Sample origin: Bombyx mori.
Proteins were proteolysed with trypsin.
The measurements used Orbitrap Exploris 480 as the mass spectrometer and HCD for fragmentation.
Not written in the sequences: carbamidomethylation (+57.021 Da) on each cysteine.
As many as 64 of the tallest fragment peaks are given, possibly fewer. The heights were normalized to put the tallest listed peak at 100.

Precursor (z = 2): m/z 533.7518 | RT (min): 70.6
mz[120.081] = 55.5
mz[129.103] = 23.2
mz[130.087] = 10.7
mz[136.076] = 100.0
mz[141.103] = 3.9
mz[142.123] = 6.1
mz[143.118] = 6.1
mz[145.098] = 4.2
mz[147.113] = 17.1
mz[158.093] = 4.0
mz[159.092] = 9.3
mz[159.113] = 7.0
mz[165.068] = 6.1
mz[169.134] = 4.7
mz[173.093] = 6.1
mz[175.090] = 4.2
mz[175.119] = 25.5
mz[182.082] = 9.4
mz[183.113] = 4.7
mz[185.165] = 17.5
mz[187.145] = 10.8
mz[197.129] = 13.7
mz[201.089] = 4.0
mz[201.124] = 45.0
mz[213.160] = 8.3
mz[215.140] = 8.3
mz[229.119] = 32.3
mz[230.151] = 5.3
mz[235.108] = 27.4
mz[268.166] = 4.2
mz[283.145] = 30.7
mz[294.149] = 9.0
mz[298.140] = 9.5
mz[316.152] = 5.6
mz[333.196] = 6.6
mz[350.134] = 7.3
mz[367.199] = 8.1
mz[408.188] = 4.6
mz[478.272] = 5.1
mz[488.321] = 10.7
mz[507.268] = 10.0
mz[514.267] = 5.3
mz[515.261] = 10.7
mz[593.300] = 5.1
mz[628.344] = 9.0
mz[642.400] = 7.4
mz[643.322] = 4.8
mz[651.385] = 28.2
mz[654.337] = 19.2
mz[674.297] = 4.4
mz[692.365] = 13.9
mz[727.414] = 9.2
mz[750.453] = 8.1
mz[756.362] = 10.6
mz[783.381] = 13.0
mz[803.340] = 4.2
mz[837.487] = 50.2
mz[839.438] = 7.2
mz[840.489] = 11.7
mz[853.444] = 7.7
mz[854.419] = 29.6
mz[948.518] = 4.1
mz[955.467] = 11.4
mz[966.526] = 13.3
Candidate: YFYDALM(ox)K (prob. 99%)
Modifications: oxidation on M7 | Chemical formula: C51H71N9O14S | Calculated mass: 1065.4841 Da | Share of listed intensity explained: 33% | Bonds covered: 5 of 7 | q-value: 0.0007 | Source protein: Adenosine deaminase (ADGF, A7BEX8) | Location: 219-226 | Residues the ladder does not order: Y1-F2, A5-L6
Interpreted peaks: y1 = 147.113 | y2 = 294.149 | y4 = 478.272 | y5 = 593.300 | y6 = 756.362 | y1-H2O = 129.103 | y1-NH3 = 130.087 | y2-CH4SO = 230.151 | y6-CH4SO = 692.365 | a2 = 283.145 | internal YDA = 350.134 | imm F = 120.081 | imm Y = 136.076
Likely co-fragmented peptide: VESVYTVLR, charge 2, m/z 533.30; its peaks: y1 = 175.119 | b2 = 229.119 | b3 = 316.152 | y4 = 488.321 | y5 = 651.385 | y6 = 750.453 | y7 = 837.487 | y8 = 966.526